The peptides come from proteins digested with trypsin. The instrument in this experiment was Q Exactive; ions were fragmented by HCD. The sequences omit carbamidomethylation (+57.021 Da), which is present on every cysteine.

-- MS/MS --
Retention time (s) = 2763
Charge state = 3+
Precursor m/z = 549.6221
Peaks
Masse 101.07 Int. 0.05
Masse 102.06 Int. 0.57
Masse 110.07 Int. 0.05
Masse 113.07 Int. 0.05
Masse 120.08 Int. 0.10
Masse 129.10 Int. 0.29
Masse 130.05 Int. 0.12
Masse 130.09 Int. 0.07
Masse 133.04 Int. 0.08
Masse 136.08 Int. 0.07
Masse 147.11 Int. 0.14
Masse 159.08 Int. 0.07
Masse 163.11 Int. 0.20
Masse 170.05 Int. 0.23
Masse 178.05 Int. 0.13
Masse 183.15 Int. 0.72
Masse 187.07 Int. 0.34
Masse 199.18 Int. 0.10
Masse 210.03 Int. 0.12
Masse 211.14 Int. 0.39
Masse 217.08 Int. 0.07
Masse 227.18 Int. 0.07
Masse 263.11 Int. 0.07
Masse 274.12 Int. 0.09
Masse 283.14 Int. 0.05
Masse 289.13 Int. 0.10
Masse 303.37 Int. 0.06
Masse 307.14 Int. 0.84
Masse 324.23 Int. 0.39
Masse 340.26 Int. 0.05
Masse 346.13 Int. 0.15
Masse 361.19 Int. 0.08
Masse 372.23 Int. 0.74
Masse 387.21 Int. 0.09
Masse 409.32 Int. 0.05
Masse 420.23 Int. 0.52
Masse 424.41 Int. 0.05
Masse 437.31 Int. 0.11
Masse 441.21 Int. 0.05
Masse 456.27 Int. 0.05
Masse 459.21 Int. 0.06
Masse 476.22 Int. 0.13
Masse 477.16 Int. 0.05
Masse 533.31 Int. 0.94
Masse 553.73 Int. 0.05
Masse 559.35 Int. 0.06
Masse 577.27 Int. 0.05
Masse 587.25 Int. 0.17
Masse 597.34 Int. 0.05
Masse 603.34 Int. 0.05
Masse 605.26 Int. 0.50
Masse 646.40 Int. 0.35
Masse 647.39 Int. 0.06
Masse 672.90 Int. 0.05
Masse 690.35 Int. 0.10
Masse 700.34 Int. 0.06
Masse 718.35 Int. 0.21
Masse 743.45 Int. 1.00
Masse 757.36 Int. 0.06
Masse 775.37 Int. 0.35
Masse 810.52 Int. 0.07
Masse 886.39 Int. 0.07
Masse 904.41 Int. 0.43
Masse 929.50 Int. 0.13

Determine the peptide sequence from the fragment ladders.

Precursor (3+) at m/z 549.6221: neutral mass 1645.844 Da.

y series | from C-terminus | start H2O + H+ (19.018):
y1 147.11: +128.09 = K
y2 307.14: +160.03 = C(+57.02)
y3 420.23: +113.09 = L/I
y4 533.31: +113.08 = L/I
y5 646.40: +113.09 = L/I
y6 743.45: +97.05 = P
From the end of the y ladder to the whole peptide (MH+): 903.40 = a gap that this step does not resolve

The b ladder begins at 1.007 (a proton) and is read from the N-terminus:
b? 361.19: +360.18 = a gap that this step does not resolve
b? 476.22: +115.03 = D
b? 605.26: +129.04 = E
b? 718.35: +113.09 = L/I
b? 775.37: +57.02 = G
b? 904.41: +129.04 = E

Reading, N- to C-terminus: <360.18>DELGEPLLLCK (unresolved stretches are given as masses). Any L could be I.

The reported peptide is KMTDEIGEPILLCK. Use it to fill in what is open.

360.18 Da is KMT, whose residues add up to 360.183.
The peptide's calculated mass is 1645.842 Da.

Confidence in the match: almost certain, 99%
Ions assigned: imm. E = 102.06, y_1-H2O = 129.10, y_1-NH3 = 130.09, imm. C(cam) = 133.04, y_1 = 147.11, int GE-CO = 159.08, int PI-CO = 183.15, int GE = 187.07, int IL-CO = 199.18, int PI = 211.14, int TD = 217.08, int IL = 227.18, int LC = 274.12, y_2-H2O = 289.13, y_2 = 307.14, int PIL = 324.23, int TDE = 346.13, b_3 = 361.19, y_6++ = 372.23, int LLC = 387.21, y_3 = 420.23, int PILL = 437.31, int TDEI = 459.21, b_4 = 476.22, int MTDE = 477.16, y_4 = 533.31, a_5 = 577.27, b_5-H2O = 587.25, int PILLC = 597.34, b_5 = 605.26, y_5 = 646.40, a_6 = 690.35, b_6-H2O = 700.34, b_6 = 718.35, y_6 = 743.45, b_7-H2O = 757.36, b_7 = 775.37, b_8-H2O = 886.39, b_8 = 904.41